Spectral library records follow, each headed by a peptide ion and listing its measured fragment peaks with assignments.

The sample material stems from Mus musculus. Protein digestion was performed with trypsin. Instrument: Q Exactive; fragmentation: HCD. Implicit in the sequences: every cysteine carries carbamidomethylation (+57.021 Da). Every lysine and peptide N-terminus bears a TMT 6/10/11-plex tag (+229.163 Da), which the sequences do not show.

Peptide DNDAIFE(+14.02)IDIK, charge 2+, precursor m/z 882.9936
```text
110.072:8
116.071:2
120.081:15 (imm(F))
136.076:2
173.150:5
175.119:6
176.160:5
186.153:2
188.160:5
230.170:68 (intact tag)
247.197:2
248.181:4
263.139:2 (internal FE(+14.02)-CO)
270.108:1
273.212:12
283.140:2
288.203:13
291.134:2 (internal FE(+14.02))
301.114:1 (internal NDA)
317.114:1
334.243:1
345.197:29 (b1+)
354.165:1
362.225:2
376.276:58 (y1+)
431.245:5 (a2+)
442.216:1 (b2-NH3+)
458.282:7
459.239:10 (b2+)
459.313:4
460.224:1
475.258:1 (internal AIFE(+14.02))
476.269:2
477.249:2
489.360:85 (y2+)
502.284:10
519.247:1 (internal FE(+14.02)ID)
557.351:7
573.264:1
574.221:2
574.267:100 (b3+)
604.387:16 (y3+)
617.311:2 (a4+)
645.304:51 (b4+)
717.471:5 (y4+)
730.393:8 (a5+)
758.388:24 (b5+)
826.453:1
850.474:2
860.530:6 (y5+)
874.491:2
877.461:4 (a6+)
905.456:17 (b6+)
913.415:1
939.526:1
1007.598:9 (y6+)
1048.516:13 (b7+)
1120.688:2 (y7+)
1161.596:1 (b8+)
1163.601:1
1191.717:5 (y8+)
1276.621:10 (b9+)
1608.855:2
1609.847:2
```
Certainty: 90%

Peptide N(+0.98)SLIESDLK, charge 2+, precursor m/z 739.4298
```text
102.055:1 (imm(E))
110.072:2
120.081:2
136.076:6
157.097:6
158.092:1
173.092:2
173.149:4
175.119:4
175.156:3
176.160:4
186.153:4
187.108:4
188.160:7
190.119:1
201.087:2
201.124:3 (internal SL)
215.103:1
229.118:3 (internal DL)
230.170:55 (intact tag)
248.181:22
272.124:9
273.212:28
274.188:2
313.244:2
343.197:3
344.195:3
345.197:100 (b1+)
363.155:1
371.193:4
376.275:27 (y1+)
404.234:1 (a2+)
432.229:9 (b2+)
458.281:2
475.344:3
487.308:1
489.360:49 (y2+)
517.318:5 (a3+)
545.313:8 (b3+)
586.377:2 (y3-H2O+)
604.385:5 (y3+)
630.402:3 (a4+)
641.340:2
658.396:7 (b4+)
687.423:2
691.418:10 (y4+)
730.423:2 (prec-H2O++)
741.354:4
787.440:5 (b5+)
802.450:2 (y5-H2O+)
820.462:6 (y5+)
874.470:2 (b6+)
933.543:3 (y6+)
971.489:1 (b7-H2O+)
978.544:1
989.497:11 (b7+)
1046.628:2 (y7+)
1115.650:1 (y8-H2O+)
1133.661:16 (y8+)
1248.694:2
1305.720:1
1319.721:1
1320.729:4
1322.733:6
```
Certainty: 99%